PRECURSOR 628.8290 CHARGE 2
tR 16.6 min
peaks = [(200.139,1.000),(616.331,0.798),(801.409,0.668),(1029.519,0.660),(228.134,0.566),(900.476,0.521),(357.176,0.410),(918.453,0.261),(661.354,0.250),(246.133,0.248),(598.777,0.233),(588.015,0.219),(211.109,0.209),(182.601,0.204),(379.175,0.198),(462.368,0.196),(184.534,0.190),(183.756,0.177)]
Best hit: NLEVGQPSGVEK
Conf.: 90%
Modifications: none
Chemical formula: C53H89N15O20
Calculated mass: 1255.6408 Da
Mass error: +2.1 ppm
Share of listed intensity explained: 69%
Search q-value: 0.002
Observed mass: 1255.643 Da
Fragment annotation: y6 616.33 | y8 801.41 | y9 900.48 | y10 1029.52 | b2 228.13 | b3 357.18 | b2-NH3 211.11 | a2 200.14

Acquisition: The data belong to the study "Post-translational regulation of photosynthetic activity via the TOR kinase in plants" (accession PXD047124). The sample was taken from Nicotiana benthamiana. Sample details: material: leaf; treatment: biotin labelling; extract: streptavidin enrichment of biotinylated proteins. Protease for the digest: trypsin. Fragmentation: HCD; instrument: Q Exactive.